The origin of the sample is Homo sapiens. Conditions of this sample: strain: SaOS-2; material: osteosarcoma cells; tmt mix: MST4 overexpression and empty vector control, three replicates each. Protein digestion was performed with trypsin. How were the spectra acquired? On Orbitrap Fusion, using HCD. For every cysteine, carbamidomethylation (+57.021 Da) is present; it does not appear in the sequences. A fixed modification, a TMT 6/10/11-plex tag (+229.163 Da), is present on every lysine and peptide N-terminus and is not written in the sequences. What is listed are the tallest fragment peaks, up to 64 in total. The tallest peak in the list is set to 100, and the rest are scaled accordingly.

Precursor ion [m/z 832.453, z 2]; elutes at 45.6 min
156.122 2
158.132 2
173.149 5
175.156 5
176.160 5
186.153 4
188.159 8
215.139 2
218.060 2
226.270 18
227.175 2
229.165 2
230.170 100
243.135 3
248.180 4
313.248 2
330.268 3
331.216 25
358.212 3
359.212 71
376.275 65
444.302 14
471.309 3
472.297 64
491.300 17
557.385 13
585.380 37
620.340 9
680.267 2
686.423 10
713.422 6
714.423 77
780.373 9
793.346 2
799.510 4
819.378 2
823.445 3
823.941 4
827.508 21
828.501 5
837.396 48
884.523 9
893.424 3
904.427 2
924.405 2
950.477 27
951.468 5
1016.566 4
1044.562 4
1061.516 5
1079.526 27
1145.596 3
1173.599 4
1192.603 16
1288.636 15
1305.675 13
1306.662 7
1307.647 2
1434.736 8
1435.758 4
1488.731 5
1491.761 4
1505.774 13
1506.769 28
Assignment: ELIEIGCEDK, probability 0.99
Modified residues: only the fixed ones | Chemical formula: C66[13C]8H124N14[15N]2O24S | Calculated monoisotopic mass: 1662.8904 Da | Intensity explained: 81% | Backbone bonds with an ion: 9 of 9 | Taxon: Homo sapiens | Measured neutral mass: 1662.891 Da
Fragment ions: [(215.139, "internal-IE-CO"), (218.060, "internal-GC"), (227.175, "internal-LI"), (230.170, "cleaved tag"), (243.135, "internal-IE"), (331.216, "a1"), (359.212, "b1"), (376.275, "y1"), (444.302, "a2"), (472.297, "b2"), (491.300, "y2"), (557.385, "a3"), (585.380, "b3"), (620.340, "y3"), (686.423, "a4"), (714.423, "b4"), (780.373, "y4"), (799.510, "a5"), (819.378, "y5-H2O"), (823.445, "precursor-H2O²⁺"), (823.941, "precursor-NH3²⁺"), (827.508, "b5"), (837.396, "y5"), (884.523, "b6"), (950.477, "y6"), (1016.566, "a7"), (1044.562, "b7"), (1061.516, "y7-H2O"), (1079.526, "y7"), (1173.599, "b8"), (1192.603, "y8"), (1288.636, "b9"), (1305.675, "y9")]